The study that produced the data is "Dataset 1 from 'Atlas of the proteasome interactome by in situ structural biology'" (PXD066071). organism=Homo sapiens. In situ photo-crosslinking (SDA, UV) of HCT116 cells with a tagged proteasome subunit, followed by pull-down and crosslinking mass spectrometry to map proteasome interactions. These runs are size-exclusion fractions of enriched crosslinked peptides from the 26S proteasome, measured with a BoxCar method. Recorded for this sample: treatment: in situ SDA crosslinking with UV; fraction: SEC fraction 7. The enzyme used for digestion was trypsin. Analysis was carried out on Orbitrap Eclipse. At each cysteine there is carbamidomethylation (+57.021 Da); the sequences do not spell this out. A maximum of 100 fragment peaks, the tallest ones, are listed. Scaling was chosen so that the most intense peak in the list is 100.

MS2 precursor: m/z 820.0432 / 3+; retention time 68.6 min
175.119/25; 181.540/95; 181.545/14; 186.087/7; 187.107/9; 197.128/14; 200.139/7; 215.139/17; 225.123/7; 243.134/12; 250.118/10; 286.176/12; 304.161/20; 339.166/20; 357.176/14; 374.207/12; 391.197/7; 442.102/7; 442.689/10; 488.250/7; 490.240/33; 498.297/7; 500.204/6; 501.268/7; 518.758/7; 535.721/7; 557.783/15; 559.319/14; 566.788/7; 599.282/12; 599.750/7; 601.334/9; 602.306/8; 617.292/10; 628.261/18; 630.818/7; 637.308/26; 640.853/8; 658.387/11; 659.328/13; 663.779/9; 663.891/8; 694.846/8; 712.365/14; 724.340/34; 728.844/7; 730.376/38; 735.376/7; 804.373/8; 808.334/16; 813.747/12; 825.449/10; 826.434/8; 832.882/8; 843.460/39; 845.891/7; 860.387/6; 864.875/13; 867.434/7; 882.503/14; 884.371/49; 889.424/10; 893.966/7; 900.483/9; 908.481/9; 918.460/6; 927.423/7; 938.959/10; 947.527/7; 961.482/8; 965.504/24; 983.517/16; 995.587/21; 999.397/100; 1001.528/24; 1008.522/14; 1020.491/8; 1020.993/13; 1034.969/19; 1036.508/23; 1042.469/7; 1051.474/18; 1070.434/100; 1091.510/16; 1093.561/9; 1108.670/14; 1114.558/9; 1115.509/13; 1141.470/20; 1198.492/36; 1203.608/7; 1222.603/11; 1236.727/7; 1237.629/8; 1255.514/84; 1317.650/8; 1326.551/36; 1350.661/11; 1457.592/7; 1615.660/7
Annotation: 175.119: y1 | 304.161: y2 | 490.240: y3 | 637.308: y4 | 724.340: y5 | 884.371: y6 | 442.689: y6 2+ | 999.397: y7 | 500.204: y7 2+ | 1070.434: y8 | 535.721: y8 2+ | 1141.470: y9 | 1198.492: y10 | 599.750: y10 2+ | 1255.514: y11 | 628.261: y11 2+ | 1326.551: y12 | 663.779: y12 2+ | 1457.592: y13 | 1615.660: y15 | 808.334: y15 2+ | 864.875: y16 2+ | 1051.474: y19 2+ | 243.134: b2 | 357.176: b3 | 617.292: b5 | 730.376: b6 | 843.460: b7 | 900.483: b8 | 1001.528: b9 | 1203.608: b11 | 1317.650: b13 | 1042.469: y19-H2O 2+ | 225.123: b2-H2O | 339.166: b3-H2O | 599.282: b5-H2O | 712.365: b6-H2O | 825.449: b7-H2O | 826.434: b7-NH3 | 983.517: b9-H2O | 1114.558: b10-H2O | 215.139: a2 | 186.087: internal AGG | 374.207: internal PYL | 488.250: internal INPY
Likeliest peptide: EINPYLLGTMAGGAADCSFWER 0.99
PTMs: only the fixed ones
Chemical formula: C108H160N28O34S2
Calculated mass: 2457.1093 Da
Intensity explained: 60%
Bond coverage: 19 of 21
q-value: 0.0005
Protein: Proteasome subunit beta type-5 (PSMB5, P28074)
Protein's organism: Homo sapiens
Residues the ladder does not order: E1-I2, P4-Y5